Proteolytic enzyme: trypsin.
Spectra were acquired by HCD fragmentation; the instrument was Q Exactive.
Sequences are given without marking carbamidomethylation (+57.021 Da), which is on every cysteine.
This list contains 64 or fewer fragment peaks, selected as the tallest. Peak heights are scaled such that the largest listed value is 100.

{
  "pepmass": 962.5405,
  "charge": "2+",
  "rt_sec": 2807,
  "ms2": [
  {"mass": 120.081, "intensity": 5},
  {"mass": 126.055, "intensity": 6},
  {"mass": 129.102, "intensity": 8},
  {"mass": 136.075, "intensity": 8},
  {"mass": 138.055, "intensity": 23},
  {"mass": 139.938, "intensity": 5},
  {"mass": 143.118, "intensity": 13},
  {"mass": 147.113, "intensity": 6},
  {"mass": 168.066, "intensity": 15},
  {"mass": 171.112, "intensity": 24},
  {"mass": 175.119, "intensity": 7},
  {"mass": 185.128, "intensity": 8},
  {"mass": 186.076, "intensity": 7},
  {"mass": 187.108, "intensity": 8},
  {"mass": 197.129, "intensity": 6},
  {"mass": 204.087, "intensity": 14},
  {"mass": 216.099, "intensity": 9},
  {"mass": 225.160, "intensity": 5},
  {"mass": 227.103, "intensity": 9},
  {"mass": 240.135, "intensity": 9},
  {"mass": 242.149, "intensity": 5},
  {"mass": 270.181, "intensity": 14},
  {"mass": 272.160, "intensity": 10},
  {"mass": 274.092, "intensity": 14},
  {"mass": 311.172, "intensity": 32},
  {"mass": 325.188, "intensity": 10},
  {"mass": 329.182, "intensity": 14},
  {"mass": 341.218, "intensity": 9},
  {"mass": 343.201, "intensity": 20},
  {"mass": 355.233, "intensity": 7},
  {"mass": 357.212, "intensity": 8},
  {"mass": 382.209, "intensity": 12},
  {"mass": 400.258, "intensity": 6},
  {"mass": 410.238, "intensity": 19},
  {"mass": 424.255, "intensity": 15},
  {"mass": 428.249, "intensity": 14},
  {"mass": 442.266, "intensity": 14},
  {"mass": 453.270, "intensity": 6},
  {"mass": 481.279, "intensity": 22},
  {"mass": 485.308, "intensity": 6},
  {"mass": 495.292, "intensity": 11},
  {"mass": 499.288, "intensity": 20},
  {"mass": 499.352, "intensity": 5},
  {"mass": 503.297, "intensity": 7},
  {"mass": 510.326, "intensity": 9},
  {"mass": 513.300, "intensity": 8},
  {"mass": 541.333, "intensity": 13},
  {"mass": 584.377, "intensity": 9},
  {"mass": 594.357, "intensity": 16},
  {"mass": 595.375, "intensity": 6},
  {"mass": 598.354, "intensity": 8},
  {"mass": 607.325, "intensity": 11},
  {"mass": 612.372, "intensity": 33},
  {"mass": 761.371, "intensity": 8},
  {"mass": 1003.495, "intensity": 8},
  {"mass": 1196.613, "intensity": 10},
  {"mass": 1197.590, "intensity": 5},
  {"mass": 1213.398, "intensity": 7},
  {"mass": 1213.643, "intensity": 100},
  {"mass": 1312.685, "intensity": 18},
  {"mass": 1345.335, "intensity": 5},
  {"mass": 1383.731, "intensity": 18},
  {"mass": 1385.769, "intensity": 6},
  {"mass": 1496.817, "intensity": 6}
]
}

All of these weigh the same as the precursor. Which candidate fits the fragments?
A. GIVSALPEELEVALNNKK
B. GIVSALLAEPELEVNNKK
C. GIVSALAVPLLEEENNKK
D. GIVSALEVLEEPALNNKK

It's C: GIVSALAVPLLEEENNKK.

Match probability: 0.99
Peak annotations: 147.113 is y1 | 503.297 is y4 | 761.371 is y6 | 1003.495 is y8 | 1213.643 is y10 | 607.325 is y10^2 | 1312.685 is y11 | 1383.731 is y12 | 1496.817 is y13 | 171.112 is b2 | 270.181 is b3 | 357.212 is b4 | 428.249 is b5 | 541.333 is b6 | 612.372 is b7 | 129.102 is y1-H2O | 1196.613 is y10-NH3 | 410.238 is b5-H2O | 594.357 is b7-H2O | 143.118 is a2 | 584.377 is a7 | 185.128 is int(AL) | 187.108 is int(VS) | 197.129 is int(VP) | 272.160 is int(SAL) | 355.233 is int(ALAV) | 453.270 is int(PLLE)